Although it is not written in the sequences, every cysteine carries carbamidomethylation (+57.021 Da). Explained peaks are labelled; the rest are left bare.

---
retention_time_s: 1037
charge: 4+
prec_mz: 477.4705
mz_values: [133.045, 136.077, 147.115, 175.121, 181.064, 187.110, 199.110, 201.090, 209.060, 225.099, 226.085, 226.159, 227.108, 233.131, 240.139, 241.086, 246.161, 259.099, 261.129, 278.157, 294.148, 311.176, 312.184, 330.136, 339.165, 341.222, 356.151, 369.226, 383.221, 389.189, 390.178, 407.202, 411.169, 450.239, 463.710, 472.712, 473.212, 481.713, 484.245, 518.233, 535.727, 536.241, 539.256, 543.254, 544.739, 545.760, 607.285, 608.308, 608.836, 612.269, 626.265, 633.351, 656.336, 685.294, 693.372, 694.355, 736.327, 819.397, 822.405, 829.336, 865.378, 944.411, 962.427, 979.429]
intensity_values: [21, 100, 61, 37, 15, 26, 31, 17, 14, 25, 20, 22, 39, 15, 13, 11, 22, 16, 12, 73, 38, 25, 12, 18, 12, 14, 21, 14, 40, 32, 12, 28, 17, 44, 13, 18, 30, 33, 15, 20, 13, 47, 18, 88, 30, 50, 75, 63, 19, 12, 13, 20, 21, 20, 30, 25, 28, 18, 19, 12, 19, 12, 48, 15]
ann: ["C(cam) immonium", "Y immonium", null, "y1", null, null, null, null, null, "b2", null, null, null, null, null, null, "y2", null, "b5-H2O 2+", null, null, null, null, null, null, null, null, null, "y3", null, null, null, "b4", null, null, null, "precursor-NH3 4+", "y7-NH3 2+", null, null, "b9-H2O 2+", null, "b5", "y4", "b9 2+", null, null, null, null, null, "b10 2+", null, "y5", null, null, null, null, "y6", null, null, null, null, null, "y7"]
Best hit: HSGEKPYECYICHAR (confidence 0.99)
Modified residues: only the fixed ones; Theoretical neutral mass: 1905.8250 Da; Error: +14.6 ppm; Bonds covered: 10 of 14; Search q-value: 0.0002; Source protein: Transcriptional repressor CTCF (CTCF, P49711); Protein positions: 401-415; Protein's organism: Homo sapiens; Precursor neutral mass: 1905.853 Da

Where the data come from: Source species: Homo sapiens. Recorded for this sample: strain: HK-2; material: cells. Digestion enzyme: trypsin. Acquisition: HCD on Q Exactive.